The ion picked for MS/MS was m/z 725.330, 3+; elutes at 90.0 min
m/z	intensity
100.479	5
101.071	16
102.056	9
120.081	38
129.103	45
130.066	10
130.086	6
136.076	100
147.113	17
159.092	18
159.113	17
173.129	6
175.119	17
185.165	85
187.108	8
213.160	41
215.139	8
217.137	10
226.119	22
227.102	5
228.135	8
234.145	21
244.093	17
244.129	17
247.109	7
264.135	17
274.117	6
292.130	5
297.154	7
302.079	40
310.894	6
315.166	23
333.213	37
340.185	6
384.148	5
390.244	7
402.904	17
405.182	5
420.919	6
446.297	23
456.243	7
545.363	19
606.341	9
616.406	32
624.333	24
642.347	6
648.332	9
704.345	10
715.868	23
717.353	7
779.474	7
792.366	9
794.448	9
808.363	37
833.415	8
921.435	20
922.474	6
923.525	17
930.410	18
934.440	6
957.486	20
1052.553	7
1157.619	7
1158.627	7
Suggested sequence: DKAFELEM[+15.9949]SWIC[+57.0215]EESKR
Estimated confidence: 90%
Mods: oxidation on M8 and carbamidomethylation on C12
Formula: C93H144N24O32S2
Calculated mass: 2172.9820 Da
Intensity explained: 24%
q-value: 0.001
From protein: Proteasome subunit alpha type-3 (PAG1, O23715)
Organism: Arabidopsis thaliana
Measured neutral mass: 2172.968 Da
Order not fixed by the main ion series: D1-K2, F4-E5, L6-E7, M8-W10, S15-K16
Matched peaks:
  102.056 imm. E
  120.081 imm. F
  159.092 imm. W
  175.119 y1
  226.119 b2-18
  227.102 b2-17
  244.129 b2
  297.154 b3-18
  315.166 b3
  390.244 y3
  648.332 y5
  792.366 y12(2+)
  808.363 y6
  833.415 b7
  921.435 y7
  930.410 y14(2+)

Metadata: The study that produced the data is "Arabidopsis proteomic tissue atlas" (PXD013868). The material is from Arabidopsis thaliana. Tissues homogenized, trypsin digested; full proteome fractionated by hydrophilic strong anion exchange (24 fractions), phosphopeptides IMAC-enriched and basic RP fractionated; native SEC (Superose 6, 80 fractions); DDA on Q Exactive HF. The sample: strain: Columbia-0; genotype: wild type. Protease used: trypsin. The instrument was Q Exactive HF, and the fragmentation method was HCD.